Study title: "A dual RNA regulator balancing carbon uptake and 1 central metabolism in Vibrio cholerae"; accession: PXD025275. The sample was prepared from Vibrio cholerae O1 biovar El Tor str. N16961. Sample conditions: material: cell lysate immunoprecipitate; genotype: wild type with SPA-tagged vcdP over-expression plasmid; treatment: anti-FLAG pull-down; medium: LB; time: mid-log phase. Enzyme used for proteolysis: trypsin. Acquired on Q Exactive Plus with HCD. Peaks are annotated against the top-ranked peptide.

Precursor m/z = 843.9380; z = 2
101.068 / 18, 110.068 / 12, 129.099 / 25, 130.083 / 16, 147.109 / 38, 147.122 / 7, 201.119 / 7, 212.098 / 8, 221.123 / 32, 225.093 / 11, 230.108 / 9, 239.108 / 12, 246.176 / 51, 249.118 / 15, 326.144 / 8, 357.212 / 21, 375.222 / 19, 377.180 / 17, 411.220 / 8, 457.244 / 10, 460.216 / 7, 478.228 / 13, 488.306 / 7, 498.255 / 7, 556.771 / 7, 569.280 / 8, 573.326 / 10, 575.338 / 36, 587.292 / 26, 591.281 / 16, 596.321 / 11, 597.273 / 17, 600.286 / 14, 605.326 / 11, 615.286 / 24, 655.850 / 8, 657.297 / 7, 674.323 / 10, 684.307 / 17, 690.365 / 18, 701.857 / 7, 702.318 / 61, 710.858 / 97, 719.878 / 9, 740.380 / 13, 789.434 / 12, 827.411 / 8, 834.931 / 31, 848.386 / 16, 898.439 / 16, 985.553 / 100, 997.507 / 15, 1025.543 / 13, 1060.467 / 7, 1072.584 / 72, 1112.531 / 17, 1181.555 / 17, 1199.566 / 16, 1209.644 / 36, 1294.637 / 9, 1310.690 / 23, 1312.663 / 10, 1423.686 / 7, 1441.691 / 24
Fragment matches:
- y3 +EVK, 375.222
- y4 +I, 488.306
- y5 +S, 575.338
- y6 +D, 690.365
- y7 +V, 789.434
- y9 +PV, 985.553
- y10 +S, 1072.584
- y11 +H, 1209.644
- y11²⁺, 605.326
- y12 +T, 1310.690
- y12²⁺, 655.850
- y13²⁺ +Q, 719.878
- b3 +TFQ, 377.180
- b4 +T, 478.228
- b5 +H, 615.286
- b6 +S, 702.318
- b8 +PV, 898.439
- b9 +V, 997.507
- b10 +D, 1112.531
- b10²⁺, 556.771
- b11 +S, 1199.566
- b11²⁺, 600.286
- b13 +IE, 1441.691
- y3-H2O, 357.212
- y11-H2O²⁺, 596.321
- b4-H2O, 460.216
- b5-H2O, 597.273
- b6-H2O, 684.307
- b11-H2O, 1181.555
- b11-H2O²⁺, 591.281
- b12-H2O, 1294.637
- b13-H2O, 1423.686
- a5, 587.292
- a6, 674.323
- prec-H2O²⁺, 834.931
- THS internal, 326.144
- PVVD internal, 411.220
- PVVDS internal, 498.255
Possible sequences: {"TFQTHSPVVDSIEVK": 0.99}
Modifications: none
Formula: C75H119N19O25
Monoisotopic mass: 1685.8625 Da
Mass error: -0.6 ppm
Matched intensity: 63%
Backbone bonds with an ion: 11 of 14
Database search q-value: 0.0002